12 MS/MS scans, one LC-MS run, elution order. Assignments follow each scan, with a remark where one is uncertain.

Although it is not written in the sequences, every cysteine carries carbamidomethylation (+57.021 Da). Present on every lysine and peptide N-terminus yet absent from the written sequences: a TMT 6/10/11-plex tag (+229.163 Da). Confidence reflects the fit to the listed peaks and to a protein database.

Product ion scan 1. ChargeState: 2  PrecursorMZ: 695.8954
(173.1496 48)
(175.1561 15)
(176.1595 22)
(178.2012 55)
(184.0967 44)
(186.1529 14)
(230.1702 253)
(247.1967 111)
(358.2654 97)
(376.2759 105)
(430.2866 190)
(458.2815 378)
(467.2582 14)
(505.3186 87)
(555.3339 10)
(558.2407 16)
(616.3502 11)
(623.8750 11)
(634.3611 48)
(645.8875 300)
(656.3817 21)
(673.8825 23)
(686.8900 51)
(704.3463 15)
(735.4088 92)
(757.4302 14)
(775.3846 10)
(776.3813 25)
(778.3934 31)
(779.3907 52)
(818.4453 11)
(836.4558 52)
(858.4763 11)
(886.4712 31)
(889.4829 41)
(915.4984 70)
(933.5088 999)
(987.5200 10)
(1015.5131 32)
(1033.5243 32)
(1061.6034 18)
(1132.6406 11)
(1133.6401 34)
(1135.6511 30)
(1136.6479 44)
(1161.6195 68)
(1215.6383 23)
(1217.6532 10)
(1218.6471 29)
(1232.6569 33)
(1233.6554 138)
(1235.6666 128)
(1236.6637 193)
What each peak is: -
Call: not identified
Measured neutral mass: 1389.776 Da

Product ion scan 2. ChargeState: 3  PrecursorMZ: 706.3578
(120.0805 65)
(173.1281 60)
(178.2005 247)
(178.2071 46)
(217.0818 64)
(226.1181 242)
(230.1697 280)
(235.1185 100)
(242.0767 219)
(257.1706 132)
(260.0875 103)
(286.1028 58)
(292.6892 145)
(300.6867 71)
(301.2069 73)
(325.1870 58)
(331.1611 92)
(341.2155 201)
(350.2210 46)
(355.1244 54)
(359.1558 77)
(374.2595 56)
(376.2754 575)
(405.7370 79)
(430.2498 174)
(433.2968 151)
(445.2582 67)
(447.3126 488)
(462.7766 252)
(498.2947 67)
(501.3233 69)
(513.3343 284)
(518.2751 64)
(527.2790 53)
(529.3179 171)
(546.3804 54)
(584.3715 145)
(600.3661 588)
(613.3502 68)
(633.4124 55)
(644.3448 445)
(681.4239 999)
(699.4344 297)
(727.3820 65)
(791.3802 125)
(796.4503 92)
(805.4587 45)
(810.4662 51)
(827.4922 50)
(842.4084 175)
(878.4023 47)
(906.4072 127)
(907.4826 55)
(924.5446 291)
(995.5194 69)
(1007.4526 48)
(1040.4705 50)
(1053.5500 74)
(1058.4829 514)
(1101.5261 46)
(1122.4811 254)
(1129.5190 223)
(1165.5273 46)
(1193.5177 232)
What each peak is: -
Call: unknown
Measured neutral mass: 2116.052 Da

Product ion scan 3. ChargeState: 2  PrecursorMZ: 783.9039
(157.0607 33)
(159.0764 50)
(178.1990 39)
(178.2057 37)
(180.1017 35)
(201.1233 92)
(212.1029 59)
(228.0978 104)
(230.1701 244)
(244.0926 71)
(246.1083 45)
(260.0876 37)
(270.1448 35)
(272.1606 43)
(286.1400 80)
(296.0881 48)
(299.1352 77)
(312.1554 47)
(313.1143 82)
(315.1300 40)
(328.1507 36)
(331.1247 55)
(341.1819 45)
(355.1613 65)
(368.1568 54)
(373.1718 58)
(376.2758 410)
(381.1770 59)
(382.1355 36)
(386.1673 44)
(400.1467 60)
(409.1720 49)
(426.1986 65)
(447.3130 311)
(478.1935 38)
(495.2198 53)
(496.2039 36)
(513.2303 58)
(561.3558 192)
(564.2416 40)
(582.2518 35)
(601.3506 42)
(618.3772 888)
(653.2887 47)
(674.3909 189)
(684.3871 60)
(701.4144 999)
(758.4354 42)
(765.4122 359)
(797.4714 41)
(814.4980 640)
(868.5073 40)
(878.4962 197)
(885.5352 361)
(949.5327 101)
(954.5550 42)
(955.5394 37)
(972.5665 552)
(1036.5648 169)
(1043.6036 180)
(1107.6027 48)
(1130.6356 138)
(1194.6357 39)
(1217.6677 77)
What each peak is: -
Call: no confident match
Measured neutral mass: 1565.793 Da

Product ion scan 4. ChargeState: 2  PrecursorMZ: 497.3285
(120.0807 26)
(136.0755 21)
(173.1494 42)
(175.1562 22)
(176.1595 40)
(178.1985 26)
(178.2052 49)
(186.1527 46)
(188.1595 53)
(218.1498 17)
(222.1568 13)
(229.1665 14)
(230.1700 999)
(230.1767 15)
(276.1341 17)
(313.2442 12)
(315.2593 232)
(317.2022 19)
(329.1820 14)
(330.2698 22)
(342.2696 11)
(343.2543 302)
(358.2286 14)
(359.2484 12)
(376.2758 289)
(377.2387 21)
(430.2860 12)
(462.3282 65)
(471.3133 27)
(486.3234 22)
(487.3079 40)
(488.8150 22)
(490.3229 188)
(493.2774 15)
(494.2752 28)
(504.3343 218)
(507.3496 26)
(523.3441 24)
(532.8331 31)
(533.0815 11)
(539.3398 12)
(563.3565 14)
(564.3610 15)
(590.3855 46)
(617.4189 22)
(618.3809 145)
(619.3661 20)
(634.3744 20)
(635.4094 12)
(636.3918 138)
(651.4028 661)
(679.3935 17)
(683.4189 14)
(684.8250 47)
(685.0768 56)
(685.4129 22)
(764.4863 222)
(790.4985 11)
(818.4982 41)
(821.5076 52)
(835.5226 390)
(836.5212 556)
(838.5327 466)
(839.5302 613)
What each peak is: -
Call: not identified
Measured neutral mass: 992.642 Da

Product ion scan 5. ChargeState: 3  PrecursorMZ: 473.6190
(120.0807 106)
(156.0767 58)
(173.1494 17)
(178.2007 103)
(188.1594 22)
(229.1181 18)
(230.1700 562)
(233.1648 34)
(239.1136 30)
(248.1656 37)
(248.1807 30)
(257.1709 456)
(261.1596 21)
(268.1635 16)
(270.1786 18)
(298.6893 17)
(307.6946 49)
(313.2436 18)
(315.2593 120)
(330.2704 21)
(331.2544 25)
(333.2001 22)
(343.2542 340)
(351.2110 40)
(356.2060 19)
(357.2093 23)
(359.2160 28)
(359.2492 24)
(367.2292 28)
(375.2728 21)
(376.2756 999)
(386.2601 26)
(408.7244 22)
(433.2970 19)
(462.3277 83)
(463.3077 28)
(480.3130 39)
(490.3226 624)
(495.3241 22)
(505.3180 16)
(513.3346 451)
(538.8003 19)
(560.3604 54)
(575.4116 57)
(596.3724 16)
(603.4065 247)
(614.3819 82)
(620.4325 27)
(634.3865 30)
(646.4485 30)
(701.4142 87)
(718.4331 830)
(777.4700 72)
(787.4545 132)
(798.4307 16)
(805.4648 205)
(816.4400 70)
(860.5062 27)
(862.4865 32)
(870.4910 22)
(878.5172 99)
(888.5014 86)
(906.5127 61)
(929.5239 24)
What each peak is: 376.28: y(1); 603.41: y(3); 718.43: y(4); 805.46: y(5); 359.22: b(1); 614.38: b(3); 307.69: b(3)++; 701.41: b(4); 351.21: b(4)++; 816.44: b(5); 408.72: b(5)++; 359.25: y(1)-NH3; 787.45: y(5)-H2O; 596.37: b(3)-H2O; 298.69: b(3)-H2O++; 798.43: b(5)-H2O; 230.17: tag ion
Call: ERVSDVQK
Confidence: 0.35
Measured neutral mass: 1417.835 Da

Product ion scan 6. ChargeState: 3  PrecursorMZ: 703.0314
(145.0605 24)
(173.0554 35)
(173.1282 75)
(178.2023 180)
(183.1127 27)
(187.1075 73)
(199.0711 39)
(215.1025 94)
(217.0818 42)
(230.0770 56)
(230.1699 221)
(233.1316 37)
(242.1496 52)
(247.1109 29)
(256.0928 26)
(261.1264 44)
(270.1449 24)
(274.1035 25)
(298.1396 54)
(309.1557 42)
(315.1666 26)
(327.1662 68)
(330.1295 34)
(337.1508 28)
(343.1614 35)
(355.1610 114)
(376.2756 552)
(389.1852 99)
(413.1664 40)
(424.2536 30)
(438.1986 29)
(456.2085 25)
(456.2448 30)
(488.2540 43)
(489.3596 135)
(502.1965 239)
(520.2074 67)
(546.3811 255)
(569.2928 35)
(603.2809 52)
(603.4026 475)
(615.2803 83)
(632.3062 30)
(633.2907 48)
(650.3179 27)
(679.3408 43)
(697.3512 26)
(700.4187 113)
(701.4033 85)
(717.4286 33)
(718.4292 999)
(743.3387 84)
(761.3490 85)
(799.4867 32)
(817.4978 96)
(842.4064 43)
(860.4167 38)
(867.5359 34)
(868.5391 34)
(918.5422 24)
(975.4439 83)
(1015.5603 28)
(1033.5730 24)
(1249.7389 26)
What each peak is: -
Call: no reliable match
Measured neutral mass: 2106.072 Da

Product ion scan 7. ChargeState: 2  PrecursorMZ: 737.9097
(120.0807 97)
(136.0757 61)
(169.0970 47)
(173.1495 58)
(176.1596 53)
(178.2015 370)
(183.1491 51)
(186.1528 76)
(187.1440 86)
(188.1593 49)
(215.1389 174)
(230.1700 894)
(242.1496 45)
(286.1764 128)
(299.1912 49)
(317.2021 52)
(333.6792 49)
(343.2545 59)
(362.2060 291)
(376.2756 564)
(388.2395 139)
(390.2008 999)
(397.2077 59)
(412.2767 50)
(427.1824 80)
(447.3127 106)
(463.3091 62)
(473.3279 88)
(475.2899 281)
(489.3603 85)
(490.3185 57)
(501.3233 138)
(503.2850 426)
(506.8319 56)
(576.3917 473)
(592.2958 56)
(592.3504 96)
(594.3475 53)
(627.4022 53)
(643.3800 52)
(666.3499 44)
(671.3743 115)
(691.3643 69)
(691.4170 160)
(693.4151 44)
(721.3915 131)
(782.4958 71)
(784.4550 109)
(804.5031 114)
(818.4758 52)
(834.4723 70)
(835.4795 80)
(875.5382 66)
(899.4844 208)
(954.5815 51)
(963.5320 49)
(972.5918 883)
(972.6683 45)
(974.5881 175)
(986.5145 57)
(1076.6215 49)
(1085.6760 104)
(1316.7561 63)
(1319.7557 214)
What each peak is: -
Call: not identified
Measured neutral mass: 1473.805 Da

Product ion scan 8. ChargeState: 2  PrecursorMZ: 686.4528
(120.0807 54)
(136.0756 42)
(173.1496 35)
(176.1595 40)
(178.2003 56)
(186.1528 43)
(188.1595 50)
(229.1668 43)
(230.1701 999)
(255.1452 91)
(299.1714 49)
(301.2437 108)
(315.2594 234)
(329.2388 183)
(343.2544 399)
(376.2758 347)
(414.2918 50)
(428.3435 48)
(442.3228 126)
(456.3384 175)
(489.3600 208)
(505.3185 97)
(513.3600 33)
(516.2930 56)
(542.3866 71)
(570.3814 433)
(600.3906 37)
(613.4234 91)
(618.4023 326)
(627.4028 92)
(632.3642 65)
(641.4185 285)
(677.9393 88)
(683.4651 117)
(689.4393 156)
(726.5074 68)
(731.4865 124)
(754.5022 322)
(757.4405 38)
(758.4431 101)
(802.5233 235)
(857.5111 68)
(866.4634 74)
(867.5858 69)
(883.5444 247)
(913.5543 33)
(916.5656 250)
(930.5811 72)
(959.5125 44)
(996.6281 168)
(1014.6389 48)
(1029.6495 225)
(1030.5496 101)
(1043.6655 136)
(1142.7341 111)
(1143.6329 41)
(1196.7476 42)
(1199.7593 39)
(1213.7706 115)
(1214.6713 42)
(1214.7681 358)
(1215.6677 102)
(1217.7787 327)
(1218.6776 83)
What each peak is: 376.28: y(1); 489.36: y(2); 618.40: y(3); 731.49: y(4); 802.52: y(5); 916.57: y(6); 1029.65: y(7); 343.25: b(1); 456.34: b(2); 570.38: b(3); 641.42: b(4); 754.50: b(5); 883.54: b(6); 996.63: b(7); 600.39: y(3)-H2O; 315.26: a(1); 428.34: a(2); 542.39: a(3); 613.42: a(4); 726.51: a(5); 677.94: prec-NH3++; 299.17: int. INA; 230.17: tag ion
Call: LINAIELK
Confidence: 0.95
Mods: only the fixed ones; Formula: C58[13C]8H116N12[15N]2O16; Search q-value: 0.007; Measured neutral mass: 1370.891 Da

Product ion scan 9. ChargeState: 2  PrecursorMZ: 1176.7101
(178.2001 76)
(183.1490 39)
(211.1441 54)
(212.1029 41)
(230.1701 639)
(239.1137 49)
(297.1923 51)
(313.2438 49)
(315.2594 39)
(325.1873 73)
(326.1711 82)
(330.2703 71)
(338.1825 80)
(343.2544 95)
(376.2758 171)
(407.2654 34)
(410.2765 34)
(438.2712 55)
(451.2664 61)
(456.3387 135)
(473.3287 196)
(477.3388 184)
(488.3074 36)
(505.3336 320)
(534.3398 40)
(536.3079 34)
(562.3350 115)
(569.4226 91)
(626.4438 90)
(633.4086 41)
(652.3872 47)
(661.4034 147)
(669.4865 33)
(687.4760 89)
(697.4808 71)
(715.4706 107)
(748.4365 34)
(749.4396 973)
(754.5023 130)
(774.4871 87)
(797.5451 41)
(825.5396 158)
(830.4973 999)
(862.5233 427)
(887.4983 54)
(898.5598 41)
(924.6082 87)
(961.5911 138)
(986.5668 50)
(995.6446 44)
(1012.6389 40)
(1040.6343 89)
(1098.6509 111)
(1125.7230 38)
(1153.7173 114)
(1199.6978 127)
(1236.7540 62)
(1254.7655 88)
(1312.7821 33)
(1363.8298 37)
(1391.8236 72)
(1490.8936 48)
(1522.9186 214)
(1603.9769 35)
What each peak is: -
Call: unassigned
Measured neutral mass: 2351.406 Da

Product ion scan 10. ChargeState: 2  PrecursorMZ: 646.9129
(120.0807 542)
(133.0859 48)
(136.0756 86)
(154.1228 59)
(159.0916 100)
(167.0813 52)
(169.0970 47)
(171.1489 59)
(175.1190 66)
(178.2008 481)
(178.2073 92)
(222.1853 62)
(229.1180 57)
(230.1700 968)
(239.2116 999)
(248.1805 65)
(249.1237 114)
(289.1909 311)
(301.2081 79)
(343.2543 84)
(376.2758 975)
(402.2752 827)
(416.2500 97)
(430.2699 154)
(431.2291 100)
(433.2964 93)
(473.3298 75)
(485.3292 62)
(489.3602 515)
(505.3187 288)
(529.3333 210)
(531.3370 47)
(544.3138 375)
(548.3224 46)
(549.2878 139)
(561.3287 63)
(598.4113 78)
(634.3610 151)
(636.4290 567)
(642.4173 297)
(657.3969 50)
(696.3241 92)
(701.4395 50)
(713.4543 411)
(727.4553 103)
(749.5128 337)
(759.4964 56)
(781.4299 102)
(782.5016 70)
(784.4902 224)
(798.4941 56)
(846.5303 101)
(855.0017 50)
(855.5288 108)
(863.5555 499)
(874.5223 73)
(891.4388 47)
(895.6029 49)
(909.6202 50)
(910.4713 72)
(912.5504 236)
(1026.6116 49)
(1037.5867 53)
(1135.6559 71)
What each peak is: -
Call: no peptide assigned
Measured neutral mass: 1291.811 Da

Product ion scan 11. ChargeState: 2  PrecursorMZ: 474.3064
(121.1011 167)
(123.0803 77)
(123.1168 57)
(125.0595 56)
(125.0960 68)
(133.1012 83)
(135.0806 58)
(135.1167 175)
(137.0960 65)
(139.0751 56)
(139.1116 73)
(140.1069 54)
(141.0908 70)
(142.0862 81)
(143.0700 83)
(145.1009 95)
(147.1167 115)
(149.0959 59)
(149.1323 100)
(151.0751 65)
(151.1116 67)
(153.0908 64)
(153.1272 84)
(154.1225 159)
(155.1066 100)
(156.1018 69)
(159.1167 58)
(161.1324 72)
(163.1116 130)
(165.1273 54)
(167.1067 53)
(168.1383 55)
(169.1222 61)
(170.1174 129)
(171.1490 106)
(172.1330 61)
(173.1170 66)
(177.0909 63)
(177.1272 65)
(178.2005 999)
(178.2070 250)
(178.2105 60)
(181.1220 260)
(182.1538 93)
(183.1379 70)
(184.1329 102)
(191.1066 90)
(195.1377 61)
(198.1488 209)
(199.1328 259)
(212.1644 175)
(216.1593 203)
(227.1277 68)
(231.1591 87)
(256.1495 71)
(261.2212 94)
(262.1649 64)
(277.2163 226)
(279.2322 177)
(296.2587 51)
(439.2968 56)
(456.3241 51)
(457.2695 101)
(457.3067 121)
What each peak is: -
Call: no peptide assigned
Measured neutral mass: 946.598 Da

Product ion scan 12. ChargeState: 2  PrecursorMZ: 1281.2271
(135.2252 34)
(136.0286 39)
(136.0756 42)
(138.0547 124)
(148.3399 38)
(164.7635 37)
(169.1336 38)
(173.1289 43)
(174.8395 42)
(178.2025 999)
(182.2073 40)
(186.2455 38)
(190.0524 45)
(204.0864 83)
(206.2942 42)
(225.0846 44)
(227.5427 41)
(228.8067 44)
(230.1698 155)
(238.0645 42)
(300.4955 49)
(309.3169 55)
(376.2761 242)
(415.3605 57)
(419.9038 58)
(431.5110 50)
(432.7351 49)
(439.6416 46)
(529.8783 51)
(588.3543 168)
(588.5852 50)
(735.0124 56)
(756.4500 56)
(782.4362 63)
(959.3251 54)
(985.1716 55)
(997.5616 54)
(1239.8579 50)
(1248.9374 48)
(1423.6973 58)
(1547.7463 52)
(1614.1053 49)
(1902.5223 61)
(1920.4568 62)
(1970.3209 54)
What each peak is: -
Call: unassigned
Measured neutral mass: 2560.440 Da

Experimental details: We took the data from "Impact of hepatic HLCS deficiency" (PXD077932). The sample under study is from Mus musculus. Enzyme: trypsin. Data were collected with HCD fragmentation on Orbitrap Fusion Lumos.